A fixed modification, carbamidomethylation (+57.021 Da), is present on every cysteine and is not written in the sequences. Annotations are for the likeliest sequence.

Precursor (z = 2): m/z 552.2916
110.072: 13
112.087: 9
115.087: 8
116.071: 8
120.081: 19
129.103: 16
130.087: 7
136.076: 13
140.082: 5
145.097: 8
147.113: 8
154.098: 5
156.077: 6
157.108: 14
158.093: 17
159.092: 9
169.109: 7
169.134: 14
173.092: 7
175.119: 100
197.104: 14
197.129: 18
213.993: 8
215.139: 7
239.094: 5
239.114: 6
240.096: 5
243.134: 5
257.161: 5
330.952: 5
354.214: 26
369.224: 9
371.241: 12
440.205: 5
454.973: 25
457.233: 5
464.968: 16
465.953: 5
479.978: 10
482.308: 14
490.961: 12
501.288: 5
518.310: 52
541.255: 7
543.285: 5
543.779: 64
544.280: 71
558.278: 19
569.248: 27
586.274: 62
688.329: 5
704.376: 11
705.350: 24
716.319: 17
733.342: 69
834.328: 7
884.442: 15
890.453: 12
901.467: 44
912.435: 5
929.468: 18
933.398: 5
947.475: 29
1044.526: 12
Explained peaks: {"Imm-R-NH3": 112.09, "Imm-F": 120.08, "y1-H2O": 157.11, "y1-NH3": 158.09, "Imm-W": 159.09, "PV-CO internal": 169.13, "y1": 175.12, "b2-NH3": 197.10, "PV internal": 197.13, "y2-NH3": 257.16, "y3-NH3": 354.21, "y3": 371.24, "b4-NH3": 440.21, "b4": 457.23, "y4-NH3": 501.29, "y4": 518.31, "precursor-H2O++": 543.29, "precursor-NH3++": 543.78, "precursor-NH3++ 13C": 544.28, "a5": 558.28, "b5-NH3": 569.25, "b5": 586.27, "y6": 704.38, "a6": 705.35, "b6-NH3": 716.32, "b6": 733.34, "y7": 890.45, "a8": 901.47, "b8-NH3": 912.44, "b8": 929.47, "y8": 947.48}
Best hit: RGWGEFPVR
Posterior probability: 0.99
Monoisotopic mass: 1102.5672 Da
Bond coverage: 7 of 8
Protein match: YEATS domain-containing protein 2 (YEATS2, Q9ULM3)
Measured neutral mass: 1102.569 Da

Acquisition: The analysed material came from Homo sapiens. The sample was digested using trypsin. Fragmentation technique: HCD.